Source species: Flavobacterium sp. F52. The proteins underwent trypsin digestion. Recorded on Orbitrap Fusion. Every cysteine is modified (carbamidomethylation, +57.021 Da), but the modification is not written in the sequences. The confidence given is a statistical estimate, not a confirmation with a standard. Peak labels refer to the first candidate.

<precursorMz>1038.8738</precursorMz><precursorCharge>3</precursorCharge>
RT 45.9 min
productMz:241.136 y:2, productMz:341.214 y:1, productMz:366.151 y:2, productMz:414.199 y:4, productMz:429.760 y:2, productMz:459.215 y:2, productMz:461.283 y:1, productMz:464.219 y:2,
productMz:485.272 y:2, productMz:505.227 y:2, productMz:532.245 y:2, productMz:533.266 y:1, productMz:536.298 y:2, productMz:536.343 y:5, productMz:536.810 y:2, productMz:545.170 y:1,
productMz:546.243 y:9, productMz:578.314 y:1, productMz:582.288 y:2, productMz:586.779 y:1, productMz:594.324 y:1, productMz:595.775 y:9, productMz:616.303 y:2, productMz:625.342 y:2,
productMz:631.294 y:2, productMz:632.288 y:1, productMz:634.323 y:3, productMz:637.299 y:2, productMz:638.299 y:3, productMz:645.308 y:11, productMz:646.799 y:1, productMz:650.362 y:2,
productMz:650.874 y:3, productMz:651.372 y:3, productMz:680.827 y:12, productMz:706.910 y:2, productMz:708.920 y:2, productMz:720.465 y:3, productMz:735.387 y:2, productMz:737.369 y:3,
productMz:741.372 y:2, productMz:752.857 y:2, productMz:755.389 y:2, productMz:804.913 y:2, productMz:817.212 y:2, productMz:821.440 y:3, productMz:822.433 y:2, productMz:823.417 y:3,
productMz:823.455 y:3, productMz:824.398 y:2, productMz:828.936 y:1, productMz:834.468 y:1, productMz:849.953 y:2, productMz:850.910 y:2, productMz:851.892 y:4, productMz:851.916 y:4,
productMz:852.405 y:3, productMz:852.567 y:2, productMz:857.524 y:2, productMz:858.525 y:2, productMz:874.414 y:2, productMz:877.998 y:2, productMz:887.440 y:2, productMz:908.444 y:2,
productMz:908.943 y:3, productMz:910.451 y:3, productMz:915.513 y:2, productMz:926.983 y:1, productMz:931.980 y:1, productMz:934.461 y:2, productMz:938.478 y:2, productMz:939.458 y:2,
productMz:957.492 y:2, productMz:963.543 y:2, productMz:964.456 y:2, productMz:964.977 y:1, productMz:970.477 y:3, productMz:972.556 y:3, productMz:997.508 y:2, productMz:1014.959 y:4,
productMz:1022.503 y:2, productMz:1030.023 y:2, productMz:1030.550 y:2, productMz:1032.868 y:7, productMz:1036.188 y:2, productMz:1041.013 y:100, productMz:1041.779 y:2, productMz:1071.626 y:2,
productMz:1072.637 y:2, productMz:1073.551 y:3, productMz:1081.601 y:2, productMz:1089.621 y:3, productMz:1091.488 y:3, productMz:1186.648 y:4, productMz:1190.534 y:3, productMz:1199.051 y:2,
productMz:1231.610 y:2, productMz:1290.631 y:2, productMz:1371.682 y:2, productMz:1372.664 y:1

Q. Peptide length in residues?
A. Its length is 27 residues.

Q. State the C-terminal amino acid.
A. It is lysine (K).

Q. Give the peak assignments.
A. 536.34 -> y4; 720.47 -> y6 +LA; 857.52 -> y7 +H; 972.56 -> y8 +D; 1071.63 -> y9 +V; 1186.65 -> y10 +D; 650.36 -> y11 2+ +L; 706.91 -> y12 2+ +L; 821.44 -> y14 2+ +ND; 878.00 -> y15 2+ +I; 1091.49 -> b9; 546.24 -> b9 2+; 1190.53 -> b10 +V; 595.78 -> b10 2+; 645.31 -> b11 2+ +V; 680.83 -> b12 2+ +A; 737.37 -> b13 2+ +I; 851.92 -> b15 2+ +ND; 908.44 -> b16 2+ +L; 964.98 -> b17 2+ +L; 1022.50 -> b18 2+ +D; 1371.68 -> b24 2+; 586.78 -> b10-H2O 2+; 1032.87 -> prec-H2O 3+; 414.20 -> internal AIND; 908.94 -> b16 2+ iso1; 1072.64 -> y9 iso1

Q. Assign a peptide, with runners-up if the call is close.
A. ESFNRDNVEVVAINDLLDVDHLAYLLK, probability 99%

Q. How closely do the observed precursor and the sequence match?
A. By calculation the m/z is 1038.8751, which means an error of -1.2 ppm.

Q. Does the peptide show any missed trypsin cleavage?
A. 1 (after R5).